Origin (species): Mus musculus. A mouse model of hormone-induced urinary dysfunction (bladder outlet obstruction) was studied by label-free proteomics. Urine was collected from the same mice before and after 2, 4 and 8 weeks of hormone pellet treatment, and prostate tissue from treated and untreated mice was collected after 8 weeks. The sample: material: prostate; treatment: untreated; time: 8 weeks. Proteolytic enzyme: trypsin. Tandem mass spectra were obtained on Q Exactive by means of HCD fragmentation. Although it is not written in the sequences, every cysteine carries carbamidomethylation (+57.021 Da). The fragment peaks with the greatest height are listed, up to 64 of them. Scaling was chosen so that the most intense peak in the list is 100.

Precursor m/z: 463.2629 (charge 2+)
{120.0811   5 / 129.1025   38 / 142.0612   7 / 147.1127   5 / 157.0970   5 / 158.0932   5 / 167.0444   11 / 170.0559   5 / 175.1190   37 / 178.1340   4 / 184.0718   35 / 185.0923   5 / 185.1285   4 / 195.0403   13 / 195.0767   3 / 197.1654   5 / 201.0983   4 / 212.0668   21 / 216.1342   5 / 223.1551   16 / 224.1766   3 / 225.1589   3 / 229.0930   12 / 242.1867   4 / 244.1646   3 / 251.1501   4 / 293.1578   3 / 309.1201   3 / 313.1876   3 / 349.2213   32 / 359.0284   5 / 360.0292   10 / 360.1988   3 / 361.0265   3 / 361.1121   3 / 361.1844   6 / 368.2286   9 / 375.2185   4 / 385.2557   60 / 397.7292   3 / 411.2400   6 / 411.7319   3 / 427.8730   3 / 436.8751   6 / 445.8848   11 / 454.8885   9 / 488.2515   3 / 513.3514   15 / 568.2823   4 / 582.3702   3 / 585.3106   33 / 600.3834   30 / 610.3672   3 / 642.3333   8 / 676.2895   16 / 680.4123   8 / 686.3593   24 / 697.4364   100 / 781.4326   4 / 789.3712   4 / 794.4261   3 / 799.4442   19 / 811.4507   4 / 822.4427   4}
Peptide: NNPSKPLR (very strong)
Precursor error: -3.1 ppm
Backbone bonds with an ion: 5 of 7
Protein: WD repeat-containing protein 1 (Wdr1, O88342)
Protein's organism: Mus musculus
Precursor neutral mass: 924.511 Da
Order not shown by the fragments: P6-L7
Explained peaks:
* 175.12 = y1 +R
* 385.26 = y3 +PL
* 513.35 = y4 +K
* 600.38 = y5 +S
* 697.44 = y6 +P
* 349.22 = y6(2+)
* 229.09 = b2 +NN
* 158.09 = y1-NH3
* 368.23 = y3-NH3
* 582.37 = y5-H2O
* 680.41 = y6-NH3
* 397.73 = y7-NH3(2+)
* 212.07 = b2-NH3
* 309.12 = b3-NH3
* 201.10 = a2
* 157.10 = internal PS-CO
* 185.09 = internal PS
* 216.13 = internal SK
* 313.19 = internal PSK